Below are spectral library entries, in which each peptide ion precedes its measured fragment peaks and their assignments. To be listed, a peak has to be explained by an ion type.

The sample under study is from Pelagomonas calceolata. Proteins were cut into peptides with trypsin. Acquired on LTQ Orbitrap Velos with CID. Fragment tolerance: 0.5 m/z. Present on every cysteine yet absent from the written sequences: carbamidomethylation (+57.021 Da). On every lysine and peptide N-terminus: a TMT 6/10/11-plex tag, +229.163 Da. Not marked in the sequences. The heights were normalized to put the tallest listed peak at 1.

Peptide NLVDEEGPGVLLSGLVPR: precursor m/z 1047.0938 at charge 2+
picco 344.1: 0.18 = b1
picco 457.2: 0.25 = b2
picco 458.2: 0.10 = b2 M+1
picco 556.3: 0.37 = b3
picco 628.4: 0.11 = y6
picco 671.4: 1.00 = b4
picco 672.4: 0.39 = b4 M+1
picco 741.5: 0.16 = y7
picco 800.4: 0.26 = b5
picco 801.2: 0.12 = b5 M+1
picco 854.5: 0.22 = y8
picco 855.6: 0.09 = y8 M+1
picco 901.5: 0.12 = a6
picco 929.6: 0.49 = b6
picco 930.4: 0.12 = b6 M+1
picco 953.7: 0.09 = y9
picco 986.5: 0.30 = b7
picco 987.5: 0.10 = b7 M+1
picco 1107.7: 0.26 = y11
picco 1108.8: 0.22 = y11 M+1
picco 1140.7: 0.08 = b9
picco 1164.8: 0.84 = y12
picco 1165.8: 0.49 = y12 M+1
picco 1239.6: 0.19 = b10
picco 1240.7: 0.12 = b10 M+1
picco 1293.9: 0.29 = y13
picco 1294.7: 0.19 = y13 M+1
picco 1352.8: 0.13 = b11
picco 1405.8: 0.14 = y14-17
picco 1422.9: 0.89 = y14
picco 1423.9: 0.61 = y14 M+1
picco 1537.8: 0.22 = y15
picco 1637.0: 0.09 = y16
picco 1723.0: 0.08 = b15
picco 1750.0: 0.11 = y17
picco 1751.0: 0.11 = y17 M+1
picco 1822.0: 0.13 = b16
picco 1823.0: 0.12 = b16 M+1
P(correct): 99%

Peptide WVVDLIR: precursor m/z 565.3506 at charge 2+
picco 175.0: 0.14 = y1
picco 271.3: 0.04 = y2-17
picco 288.1: 0.02 = y2
picco 384.3: 0.04 = y3-17
picco 388.3: 0.03 = a1
picco 401.3: 0.90 = y3
picco 402.3: 0.17 = y3 M+1
picco 416.2: 0.13 = b1
picco 417.4: 0.02 = b1 M+1
picco 515.3: 0.13 = b2
picco 614.4: 0.07 = b3
picco 615.5: 0.09 = y5
picco 616.5: 0.02 = y5 M+1
picco 714.5: 0.15 = y6
picco 715.5: 0.07 = y6 M+1
picco 729.5: 1.00 = b4
picco 730.5: 0.38 = b4 M+1
picco 842.5: 0.25 = b5
picco 843.5: 0.11 = b5 M+1
picco 955.6: 0.13 = b6
picco 956.6: 0.06 = b6 M+1
P(correct): 99%

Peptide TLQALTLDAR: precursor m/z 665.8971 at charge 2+
picco 229.2: 0.06 = y2-17
picco 246.1: 0.76 = y2
picco 331.2: 0.07 = b1
picco 444.3: 0.11 = b2
picco 445.2: 0.04 = b2 M+1
picco 474.3: 0.03 = y4
picco 572.4: 0.25 = b3
picco 573.3: 0.09 = b3 M+1
picco 575.4: 0.05 = y5
picco 688.5: 0.04 = y6
picco 756.5: 0.19 = b5
picco 757.5: 0.06 = b5 M+1
picco 759.4: 0.07 = y7
picco 760.4: 0.03 = y7 M+1
picco 857.6: 0.12 = b6
picco 858.6: 0.04 = b6 M+1
picco 887.5: 0.08 = y8
picco 952.7: 0.05 = b7-18
picco 970.7: 0.05 = b7
picco 1000.7: 0.10 = y9
picco 1001.6: 0.04 = y9 M+1
picco 1067.7: 0.05 = b8-18
picco 1068.7: 0.05 = b8-17
picco 1085.7: 1.00 = b8
picco 1086.7: 0.56 = b8 M+1
picco 1156.7: 0.04 = b9
P(correct): 99%